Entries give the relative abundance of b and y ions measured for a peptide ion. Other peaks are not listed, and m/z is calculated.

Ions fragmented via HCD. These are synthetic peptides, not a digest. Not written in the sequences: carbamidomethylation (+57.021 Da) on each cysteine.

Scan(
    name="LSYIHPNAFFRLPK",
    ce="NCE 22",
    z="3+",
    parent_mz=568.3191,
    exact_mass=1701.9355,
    peaks=[
    (147.113, 2, "y1"),
    (201.123, 23, "b2"),
    (244.166, 2, "y2"),
    (357.250, 1, "y3"),
    (364.187, 7, "b3"),
    (404.247, 1, "y6^2+"),
    (448.735, 1, "b8^2+"),
    (477.271, 4, "b4"),
    (513.351, 1, "y4"),
    (522.269, 1, "b9^2+"),
    (545.314, 33, "y9^2+"),
    (613.843, 45, "y10^2+"),
    (614.330, 32, "b5"),
    (660.419, 4, "y5"),
    (670.385, 31, "y11^2+"),
    (673.854, 1, "b11^2+"),
    (730.396, 3, "b12^2+"),
    (751.917, 100, "y12^2+"),
    (778.922, 2, "b13^2+"),
    (795.433, 100, "y13^2+"),
    (807.488, 1, "y6"),
    (878.525, 1, "y7"),
    (896.462, 2, "b8"),
    (1089.620, 4, "y9")
]
)

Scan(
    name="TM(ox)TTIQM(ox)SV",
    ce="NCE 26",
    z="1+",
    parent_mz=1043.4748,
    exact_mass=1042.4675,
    peaks=[
    (205.118, 10, "y2"),
    (249.090, 13, "b2"),
    (350.138, 10, "b3"),
    (352.154, 18, "y3"),
    (451.186, 21, "b4"),
    (480.212, 100, "y4"),
    (564.270, 23, "b5"),
    (593.296, 24, "y5"),
    (692.328, 33, "b6"),
    (694.344, 13, "y6"),
    (795.392, 23, "y7"),
    (839.364, 36, "b7"),
    (926.396, 17, "b8")
]
)

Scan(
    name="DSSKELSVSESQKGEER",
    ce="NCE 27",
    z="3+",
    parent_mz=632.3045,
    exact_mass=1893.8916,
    peaks=[
    (175.119, 16, "y1"),
    (203.066, 10, "b2"),
    (290.098, 2, "b3"),
    (304.162, 54, "y2"),
    (309.664, 11, "y5^2+"),
    (373.693, 5, "y6^2+"),
    (374.180, 1, "b7^2+"),
    (417.209, 42, "y7^2+"),
    (418.193, 8, "b4"),
    (433.204, 4, "y3"),
    (467.230, 4, "b9^2+"),
    (481.731, 7, "y8^2+"),
    (490.226, 59, "y4"),
    (525.247, 30, "y9^2+"),
    (531.751, 3, "b10^2+"),
    (547.236, 18, "b5"),
    (574.781, 16, "y10^2+"),
    (575.267, 10, "b11^2+"),
    (618.297, 79, "y11^2+"),
    (660.320, 19, "b6"),
    (674.839, 63, "y12^2+"),
    (731.855, 3, "b14^2+"),
    (739.360, 100, "y13^2+"),
    (746.379, 13, "y6"),
    (747.352, 16, "b7"),
    (796.376, 32, "b15^2+"),
    (803.408, 23, "y14^2+"),
    (833.411, 16, "y7"),
    (846.420, 12, "b8"),
    (846.924, 23, "y15^2+"),
    (860.897, 5, "b16^2+"),
    (933.452, 4, "b9"),
    (962.454, 6, "y8"),
    (1049.486, 11, "y9"),
    (1062.495, 5, "b10"),
    (1149.527, 3, "b11"),
    (1277.586, 2, "b12")
]
)

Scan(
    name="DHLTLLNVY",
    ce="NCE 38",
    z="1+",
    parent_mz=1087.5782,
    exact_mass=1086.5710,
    peaks=[
    (253.093, 100, "b2"),
    (366.177, 47, "b3"),
    (467.225, 26, "b4"),
    (580.309, 9, "b5"),
    (693.393, 4, "b6"),
    (807.436, 1, "b7")
]
)

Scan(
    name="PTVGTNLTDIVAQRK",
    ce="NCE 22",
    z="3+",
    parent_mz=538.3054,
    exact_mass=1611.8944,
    peaks=[
    (147.113, 2, "y1"),
    (199.108, 22, "b2"),
    (298.176, 5, "b3"),
    (301.193, 4, "y5^2+"),
    (355.198, 2, "b4"),
    (357.735, 7, "y6^2+"),
    (431.272, 2, "y3"),
    (465.772, 3, "y8^2+"),
    (502.310, 12, "y4"),
    (522.314, 2, "y9^2+"),
    (570.288, 5, "b6"),
    (579.336, 6, "y10^2+"),
    (601.378, 12, "y5"),
    (629.859, 7, "y11^2+"),
    (658.370, 48, "y12^2+"),
    (683.372, 3, "b7"),
    (707.904, 100, "y13^2+"),
    (714.462, 4, "y6"),
    (733.902, 4, "b14^2+"),
    (758.428, 42, "y14^2+"),
    (829.489, 4, "y7"),
    (899.447, 9, "b9"),
    (930.537, 2, "y8"),
    (1012.531, 2, "b10")
]
)

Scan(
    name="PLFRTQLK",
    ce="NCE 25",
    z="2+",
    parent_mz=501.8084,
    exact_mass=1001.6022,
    peaks=[
    (147.113, 64, "y1"),
    (211.144, 40, "b2"),
    (260.197, 28, "y2"),
    (358.213, 13, "b3"),
    (372.214, 43, "b6^2+"),
    (396.740, 4, "y6^2+"),
    (428.756, 35, "b7^2+"),
    (453.282, 18, "y7^2+"),
    (489.303, 9, "y4"),
    (514.314, 9, "b4"),
    (645.404, 10, "y5"),
    (743.420, 56, "b6"),
    (792.473, 100, "y6"),
    (856.504, 85, "b7"),
    (905.557, 47, "y7")
]
)

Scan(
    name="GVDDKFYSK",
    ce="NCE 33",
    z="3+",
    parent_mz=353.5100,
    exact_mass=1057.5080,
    peaks=[
    (147.113, 60, "y1"),
    (157.097, 20, "b2"),
    (199.108, 10, "y3^2+"),
    (234.145, 100, "y2"),
    (272.124, 2, "b3"),
    (336.689, 11, "y5^2+"),
    (394.203, 16, "y6^2+"),
    (397.208, 51, "y3"),
    (451.716, 12, "y7^2+"),
    (544.277, 59, "y4"),
    (672.372, 15, "y5"),
    (787.398, 5, "y6")
]
)

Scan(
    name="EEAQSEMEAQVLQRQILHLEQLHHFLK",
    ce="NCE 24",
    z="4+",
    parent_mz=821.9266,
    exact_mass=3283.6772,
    peaks=[
    (147.113, 2, "y1"),
    (259.092, 17, "b2"),
    (330.130, 5, "b3"),
    (458.188, 4, "b4"),
    (545.220, 3, "b5"),
    (647.371, 2, "y15^3+"),
    (681.383, 3, "y5"),
    (718.088, 3, "y17^3+"),
    (760.774, 4, "y18^3+"),
    (784.453, 10, "y19^3+"),
    (788.393, 3, "b20^3+"),
    (827.468, 22, "y20^3+"),
    (828.473, 9, "y13^2+"),
    (871.148, 53, "y21^3+"),
    (914.162, 37, "y22^3+"),
    (943.173, 100, "y23^3+"),
    (985.859, 18, "y24^3+"),
    (1009.538, 35, "y25^3+"),
    (1052.552, 3, "y26^3+")
]
)

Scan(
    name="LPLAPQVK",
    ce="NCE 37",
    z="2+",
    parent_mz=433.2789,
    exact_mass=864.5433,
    peaks=[
    (147.113, 30, "y1"),
    (211.144, 45, "b2"),
    (246.181, 22, "y2"),
    (374.240, 7, "y3"),
    (376.737, 24, "y7^2+"),
    (471.293, 100, "y4"),
    (542.330, 65, "y5"),
    (655.414, 50, "y6"),
    (752.466, 15, "y7")
]
)

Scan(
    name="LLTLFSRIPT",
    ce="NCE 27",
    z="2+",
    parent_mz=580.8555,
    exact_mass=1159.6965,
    peaks=[
    (217.118, 76, "y2"),
    (227.175, 51, "b2"),
    (328.223, 31, "b3"),
    (330.202, 4, "y3"),
    (360.706, 2, "y6^2+"),
    (416.258, 6, "b7^2+"),
    (417.248, 2, "y7^2+"),
    (441.307, 4, "b4"),
    (467.771, 6, "y8^2+"),
    (472.800, 1, "b8^2+"),
    (486.303, 7, "y4"),
    (521.326, 2, "b9^2+"),
    (524.313, 2, "y9^2+"),
    (573.336, 35, "y5"),
    (588.376, 2, "b5"),
    (720.404, 100, "y6"),
    (831.509, 13, "b7"),
    (833.488, 29, "y7"),
    (934.536, 79, "y8"),
    (944.593, 43, "b8"),
    (1047.620, 4, "y9")
]
)

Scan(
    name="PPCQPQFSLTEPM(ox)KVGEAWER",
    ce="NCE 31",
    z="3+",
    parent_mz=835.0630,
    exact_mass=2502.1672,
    peaks=[
    (175.119, 26, "y1"),
    (304.162, 5, "y2"),
    (355.143, 12, "b3"),
    (483.202, 38, "b4"),
    (487.756, 10, "y8^2+"),
    (490.241, 4, "y3"),
    (561.274, 34, "y9^2+"),
    (561.278, 34, "y4"),
    (609.800, 100, "y10^2+"),
    (690.321, 14, "y5"),
    (708.313, 27, "b6"),
    (724.846, 4, "y12^2+"),
    (747.342, 79, "y6"),
    (781.388, 11, "y13^2+"),
    (829.389, 22, "b14^2+"),
    (846.410, 56, "y7"),
    (855.382, 27, "b7"),
    (942.414, 25, "b8"),
    (974.505, 27, "y8"),
    (1010.993, 17, "y17^2+"),
    (1055.498, 18, "b9"),
    (1121.541, 5, "y9"),
    (1218.594, 30, "y10"),
    (1285.588, 46, "b11"),
    (1448.684, 4, "y12")
]
)

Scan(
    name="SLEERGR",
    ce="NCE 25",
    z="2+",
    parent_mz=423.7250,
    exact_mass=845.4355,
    peaks=[
    (175.119, 31, "y1"),
    (201.123, 45, "b2"),
    (232.140, 9, "y2"),
    (259.146, 100, "y4^2+"),
    (323.667, 11, "y5^2+"),
    (330.166, 6, "b3"),
    (380.209, 11, "y6^2+"),
    (388.242, 9, "y3"),
    (517.284, 7, "y4"),
    (615.310, 3, "b5"),
    (646.327, 13, "y5"),
    (672.331, 6, "b6")
]
)

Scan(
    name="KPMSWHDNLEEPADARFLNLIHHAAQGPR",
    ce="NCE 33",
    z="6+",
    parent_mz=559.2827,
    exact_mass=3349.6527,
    peaks=[
    (165.100, 4, "y3^2+"),
    (175.119, 44, "y1"),
    (226.155, 39, "b2"),
    (272.172, 15, "y2"),
    (329.193, 48, "y3"),
    (368.696, 66, "y7^2+"),
    (437.226, 100, "y8^2+"),
    (441.700, 16, "b7^2+"),
    (444.228, 8, "b4"),
    (457.252, 48, "y4"),
    (493.768, 24, "y9^2+"),
    (498.721, 85, "b8^2+"),
    (528.289, 45, "y5"),
    (550.310, 24, "y10^2+"),
    (555.263, 90, "b9^2+"),
    (567.653, 49, "y15^3+"),
    (599.326, 86, "y6"),
    (605.996, 54, "y16^3+"),
    (619.785, 87, "b10^2+"),
    (629.675, 38, "y17^3+"),
    (662.026, 88, "y18^3+"),
    (684.306, 82, "b11^2+"),
    (736.385, 91, "y7"),
    (751.357, 18, "b19^3+"),
    (873.444, 28, "y8")
]
)

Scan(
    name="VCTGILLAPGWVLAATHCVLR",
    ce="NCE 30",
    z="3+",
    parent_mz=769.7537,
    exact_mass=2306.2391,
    peaks=[
    (175.119, 7, "y1"),
    (260.106, 28, "b2"),
    (288.203, 2, "y2"),
    (418.175, 10, "b4"),
    (531.260, 11, "b5"),
    (547.302, 2, "y4"),
    (644.344, 2, "b6"),
    (663.361, 2, "y11^2+"),
    (684.361, 8, "y5"),
    (740.398, 100, "y13^2+"),
    (775.917, 45, "y14^2+"),
    (785.409, 12, "y6"),
    (828.465, 3, "b8"),
    (832.459, 12, "y15^2+"),
    (856.446, 21, "y7"),
    (889.001, 22, "y16^2+"),
    (927.483, 31, "y8"),
    (945.543, 4, "y17^2+"),
    (1024.577, 3, "y19^2+"),
    (1040.567, 36, "y9"),
    (1139.635, 16, "y10"),
    (1479.789, 30, "y13"),
    (1550.826, 7, "y14")
]
)